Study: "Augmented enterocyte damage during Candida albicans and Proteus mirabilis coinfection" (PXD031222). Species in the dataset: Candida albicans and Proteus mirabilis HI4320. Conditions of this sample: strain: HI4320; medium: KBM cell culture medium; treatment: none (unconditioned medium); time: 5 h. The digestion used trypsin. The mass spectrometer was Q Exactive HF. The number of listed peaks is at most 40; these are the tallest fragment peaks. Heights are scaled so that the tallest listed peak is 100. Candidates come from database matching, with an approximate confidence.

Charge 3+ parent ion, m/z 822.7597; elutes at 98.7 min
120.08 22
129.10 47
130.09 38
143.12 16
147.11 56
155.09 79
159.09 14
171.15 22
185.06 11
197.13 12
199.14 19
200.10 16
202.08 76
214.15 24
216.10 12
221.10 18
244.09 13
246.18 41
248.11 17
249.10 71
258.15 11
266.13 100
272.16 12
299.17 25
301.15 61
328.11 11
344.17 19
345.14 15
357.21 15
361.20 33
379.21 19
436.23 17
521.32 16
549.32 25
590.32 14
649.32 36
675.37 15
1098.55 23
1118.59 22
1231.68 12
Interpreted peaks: y1 +K at 147.11 | y2 +V at 246.18 | y5 +TNE at 590.32 | b2 +HQ at 266.13 | b3 +I at 379.21 | b4 +G at 436.23 | b5 +L at 549.32 | y1-H2O at 129.10 | y1-NH3 at 130.09 | y3-H2O at 357.21 | b2-H2O at 248.11 | b2-NH3 at 249.10 | b3-H2O at 361.20 | int(TN) at 216.10 | int(NE) at 244.09 | int(QIG) at 299.17 | int(ETN) at 345.14 | immonium F at 120.08
Candidates, best first:
* HQIGLPGSDRPIIFDTETNEVK, probability 90%
Mods: none
Calculated monoisotopic mass: 2465.2551 Da
Matched intensity: 51%
Cleavages seen: 7 of 21
Protein match: Phage protein (PMI3474, B4F2P1)
Organism: Proteus mirabilis
Stretches of unproven order: H1-Q2, P6-E17, T18-E20